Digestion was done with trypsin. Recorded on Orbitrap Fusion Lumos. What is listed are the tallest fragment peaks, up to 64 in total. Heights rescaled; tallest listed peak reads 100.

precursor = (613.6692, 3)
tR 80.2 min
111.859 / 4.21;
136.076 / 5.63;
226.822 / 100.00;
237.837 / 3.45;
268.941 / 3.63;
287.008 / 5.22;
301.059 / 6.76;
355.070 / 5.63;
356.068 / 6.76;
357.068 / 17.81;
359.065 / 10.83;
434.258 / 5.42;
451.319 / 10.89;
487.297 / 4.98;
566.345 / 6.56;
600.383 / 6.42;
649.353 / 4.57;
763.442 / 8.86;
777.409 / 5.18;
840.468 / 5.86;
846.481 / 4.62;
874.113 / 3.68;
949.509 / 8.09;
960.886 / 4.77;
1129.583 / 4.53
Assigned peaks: 487.30 y4, 600.38 y5, 763.44 y6, 949.51 y8, 434.26 b1, 649.35 b3, 777.41 b4, 136.08 immonium Y
Proposed peptide: [TMTpro]-ESQQLDAYLQALR
Estimated confidence: near certain
PTMs: a TMTpro tag on the N-terminus | Share of listed intensity explained: 19% | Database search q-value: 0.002 | Observed mass: 1837.986 Da